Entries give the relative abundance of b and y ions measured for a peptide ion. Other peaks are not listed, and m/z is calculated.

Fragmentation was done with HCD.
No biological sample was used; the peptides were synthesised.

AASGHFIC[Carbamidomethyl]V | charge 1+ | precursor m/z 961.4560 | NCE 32
278.117	9	y2
391.201	1	y3
424.194	59	b5
538.269	1	y4
571.262	100	b6
675.328	7	y5
684.346	38	b7
732.350	2	y6
819.382	4	y7
844.377	8	b8

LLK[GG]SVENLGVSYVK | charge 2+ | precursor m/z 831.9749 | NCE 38
147.113	51	y1
227.175	18	b2
246.181	48	y2
409.245	35	y3
469.313	96	b3
496.277	100	y4
556.345	7	b4
595.345	22	y5
652.366	72	y6
765.451	28	y7
879.493	36	y8
1008.536	41	y9
1068.605	6	b9
1107.604	35	y10
1194.636	70	y11

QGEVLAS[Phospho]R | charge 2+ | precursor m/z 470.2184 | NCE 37
175.119	100	y1
186.087	37	b2
263.623	8	y4 2+
315.130	52	b3
342.117	12	y2
526.238	25	y4